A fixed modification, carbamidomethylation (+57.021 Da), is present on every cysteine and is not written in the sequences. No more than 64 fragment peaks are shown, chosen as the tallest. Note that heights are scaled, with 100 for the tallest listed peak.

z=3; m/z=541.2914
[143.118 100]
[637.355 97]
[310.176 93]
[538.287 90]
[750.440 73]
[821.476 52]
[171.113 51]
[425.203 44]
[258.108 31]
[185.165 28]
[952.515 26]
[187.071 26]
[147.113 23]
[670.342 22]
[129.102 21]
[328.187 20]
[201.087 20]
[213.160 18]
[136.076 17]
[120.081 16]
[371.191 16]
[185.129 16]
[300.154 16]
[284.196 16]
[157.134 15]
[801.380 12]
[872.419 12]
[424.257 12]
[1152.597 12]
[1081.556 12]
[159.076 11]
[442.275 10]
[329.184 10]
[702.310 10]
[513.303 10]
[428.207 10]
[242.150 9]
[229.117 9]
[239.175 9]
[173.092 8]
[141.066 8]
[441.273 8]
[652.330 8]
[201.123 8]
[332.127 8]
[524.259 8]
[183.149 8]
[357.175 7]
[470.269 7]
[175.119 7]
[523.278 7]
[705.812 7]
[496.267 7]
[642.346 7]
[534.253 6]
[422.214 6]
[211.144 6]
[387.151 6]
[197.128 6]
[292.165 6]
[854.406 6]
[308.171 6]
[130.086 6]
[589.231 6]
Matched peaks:
147.113: y1 +K
310.176: y2 +Y
425.203: y3 +D
538.287: y4 +L
637.355: y5 +V
750.440: y6 +L
821.476: y7 +A
952.515: y8 +M
1081.556: y9 +E
1152.597: y10 +A
171.113: b2 +GL
284.196: b3 +L
670.342: b7
801.380: b8 +M
872.419: b9 +A
129.102: y1-H2O
130.086: y1-NH3
292.165: y2-H2O
652.330: b7-H2O
854.406: b9-H2O
143.118: a2
642.346: a7
157.134: int(AL-CO)
159.076: int(GE-CO)
173.092: int(EA-CO)
185.129: int(AL)
185.165: int(LV-CO)
187.071: int(GE)
201.087: int(EA)
201.123: int(LD-CO)
213.160: int(LV)
229.117: int(LD)
258.108: int(GEA)
300.154: int(LGE)
328.187: int(VLD)
332.127: int(AEM)
371.191: int(LGEA)
387.151: int(GEAE)
441.273: int(LVLD)
136.076: imm(Y)
Suggested sequence: GLLGEAEMALVLDYK (prob. 99%)
Mods: none
Formula: C73H120N16O23S
Precursor error: +5.6 ppm
Bonds covered: 12 of 14
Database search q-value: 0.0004
Observed mass: 1620.852 Da

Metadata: The sample: organism: Synechococcus; treatment: cyanophage infection. Proteolysis: trypsin. Acquisition: HCD on Q Exactive.